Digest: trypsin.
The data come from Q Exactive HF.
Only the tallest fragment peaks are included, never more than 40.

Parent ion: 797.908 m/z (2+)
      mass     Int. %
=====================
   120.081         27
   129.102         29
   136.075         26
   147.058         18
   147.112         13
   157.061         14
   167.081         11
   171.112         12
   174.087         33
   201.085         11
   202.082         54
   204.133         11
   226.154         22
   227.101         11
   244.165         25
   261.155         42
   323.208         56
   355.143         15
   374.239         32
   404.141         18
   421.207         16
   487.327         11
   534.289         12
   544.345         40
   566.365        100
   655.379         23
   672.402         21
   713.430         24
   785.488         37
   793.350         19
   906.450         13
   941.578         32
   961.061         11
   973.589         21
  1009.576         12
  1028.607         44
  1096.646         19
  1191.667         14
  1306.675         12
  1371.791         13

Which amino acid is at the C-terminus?
Lysine, symbol K.

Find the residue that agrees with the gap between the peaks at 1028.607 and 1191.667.
The gap is 163.060, which matches tyrosine (Y), residue mass 163.063.

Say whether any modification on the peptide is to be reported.
No reportable modification.

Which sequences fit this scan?
NSSDYSGVIQGLLGGK
Probability: 99%
Next best: n/a

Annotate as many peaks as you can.
129.102 (y1-H2O), 136.075 (imm. Y), 147.112 (y1), 171.112 (int(GL)), 174.087 (a2), 202.082 (b2), 204.133 (y2), 261.155 (y3), 374.239 (y4), 404.141 (b4), 487.327 (y5), 544.345 (y6), 655.379 (y7-NH3), 672.402 (y7), 785.488 (y8), 941.578 (y10), 1028.607 (y11), 1191.667 (y12)

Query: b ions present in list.
b2 and b4.

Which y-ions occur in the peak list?
y1, y2, y3, y4, y5, y6, y7, y8, y10, y11 and y12.

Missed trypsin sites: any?
None present.

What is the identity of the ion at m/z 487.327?
The ion y5 gives the peak at m/z 487.327; it corresponds to the last 5 residues (LLGGK), charge 1+.